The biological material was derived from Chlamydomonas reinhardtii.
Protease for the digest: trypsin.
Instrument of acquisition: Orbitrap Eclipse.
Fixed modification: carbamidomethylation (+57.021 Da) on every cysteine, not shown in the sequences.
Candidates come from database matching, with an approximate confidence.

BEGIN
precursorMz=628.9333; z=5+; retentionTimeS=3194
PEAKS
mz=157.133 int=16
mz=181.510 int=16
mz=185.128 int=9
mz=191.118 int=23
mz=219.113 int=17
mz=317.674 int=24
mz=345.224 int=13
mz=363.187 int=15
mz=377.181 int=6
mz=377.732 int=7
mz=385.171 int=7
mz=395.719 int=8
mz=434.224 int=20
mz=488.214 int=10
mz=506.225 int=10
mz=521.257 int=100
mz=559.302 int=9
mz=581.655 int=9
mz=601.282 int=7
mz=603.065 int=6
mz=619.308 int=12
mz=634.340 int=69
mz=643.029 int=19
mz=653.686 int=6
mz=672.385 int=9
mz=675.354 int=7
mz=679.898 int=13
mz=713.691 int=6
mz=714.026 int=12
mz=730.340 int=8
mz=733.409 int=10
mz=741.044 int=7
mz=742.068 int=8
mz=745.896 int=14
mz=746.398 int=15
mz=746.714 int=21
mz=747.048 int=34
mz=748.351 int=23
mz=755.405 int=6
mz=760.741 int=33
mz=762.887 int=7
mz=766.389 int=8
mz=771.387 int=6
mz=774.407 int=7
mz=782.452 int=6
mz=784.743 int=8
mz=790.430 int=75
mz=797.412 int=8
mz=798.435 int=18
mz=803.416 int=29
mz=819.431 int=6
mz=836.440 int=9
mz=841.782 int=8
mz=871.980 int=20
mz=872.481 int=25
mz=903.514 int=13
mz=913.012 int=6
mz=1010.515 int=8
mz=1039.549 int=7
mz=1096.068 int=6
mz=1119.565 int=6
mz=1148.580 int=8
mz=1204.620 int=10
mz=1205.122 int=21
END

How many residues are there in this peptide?
Its length is 30 residues.

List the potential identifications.
FAGTELELGGAEHVLLKEEDVIGVLSASEK, 99%

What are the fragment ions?
- a2, 191.118
- b2, 219.113
- y6^2, 317.674
- y3, 363.187
- b4, 377.181
- y8^2, 395.719
- y4, 434.224
- b5-H2O, 488.214
- b5, 506.225
- y5, 521.257
- b6, 619.308
- y6, 634.340
- b19^3, 675.354
- b20^3, 713.691
- b20^3 13C, 714.026
- b7-H2O, 730.340
- y7, 733.409
- b21^3, 746.714
- b21^3 13C, 747.048
- b7, 748.351
- y22^3, 760.741
- b15^2, 762.887
- y8, 790.430
- y23^3, 798.435
- b23^3, 803.416
- b16^2, 819.431
- b24^3, 836.440
- y9, 903.514
- y19-NH3^2, 1039.549
- b21^2, 1119.565
- b23^2, 1204.620
- b23^2 13C, 1205.122